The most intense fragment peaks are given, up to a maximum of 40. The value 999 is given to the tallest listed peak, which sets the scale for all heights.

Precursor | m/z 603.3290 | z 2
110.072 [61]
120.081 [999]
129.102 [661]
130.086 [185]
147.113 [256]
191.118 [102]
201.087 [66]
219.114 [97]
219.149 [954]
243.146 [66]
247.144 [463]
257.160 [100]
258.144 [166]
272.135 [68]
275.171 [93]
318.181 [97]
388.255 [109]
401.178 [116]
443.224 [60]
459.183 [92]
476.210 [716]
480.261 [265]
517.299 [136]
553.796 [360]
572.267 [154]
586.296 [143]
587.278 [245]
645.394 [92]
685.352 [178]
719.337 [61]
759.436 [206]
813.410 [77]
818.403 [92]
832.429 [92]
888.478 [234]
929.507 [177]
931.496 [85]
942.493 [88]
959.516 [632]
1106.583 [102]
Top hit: VFAENKEIQK
Est. probability: 99%
Mods: none | Formula: C54H88N14O17 | Theoretical neutral mass: 1204.6452 Da | Error: -1.4 ppm | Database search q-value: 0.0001 | From protein: Anterior gradient protein 2 homolog (AGR2, O95994) | Protein positions: 90-99 | Residues whose order the peaks leave open: none
Annotation: 147.113 is y1, 275.171 is y2, 388.255 is y3, 517.299 is y4, 645.394 is y5, 759.436 is y6, 888.478 is y7, 959.516 is y8, 480.261 is y8(2+), 1106.583 is y9, 553.796 is y9(2+), 247.144 is b2, 318.181 is b3, 818.403 is b7, 931.496 is b8, 129.102 is y1-H2O, 130.086 is y1-NH3, 257.160 is y2-H2O, 258.144 is y2-NH3, 942.493 is y8-NH3, 219.149 is a2, 191.118 is internal FA-CO, 201.087 is internal AE, 219.114 is internal FA, 243.146 is internal NK, 443.224 is internal AENK, 120.081 is immonium F

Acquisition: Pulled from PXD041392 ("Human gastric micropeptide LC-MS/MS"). This sample is of Homo sapiens origin. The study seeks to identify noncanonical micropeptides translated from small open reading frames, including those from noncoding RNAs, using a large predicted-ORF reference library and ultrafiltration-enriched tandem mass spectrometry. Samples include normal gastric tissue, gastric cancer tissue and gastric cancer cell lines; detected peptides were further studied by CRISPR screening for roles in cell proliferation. Recorded for this sample: extract: 3-10 kDa ultrafiltration fraction. Protease used: trypsin. Mass spectrometer: Orbitrap Fusion Lumos. Fragmentation method: HCD.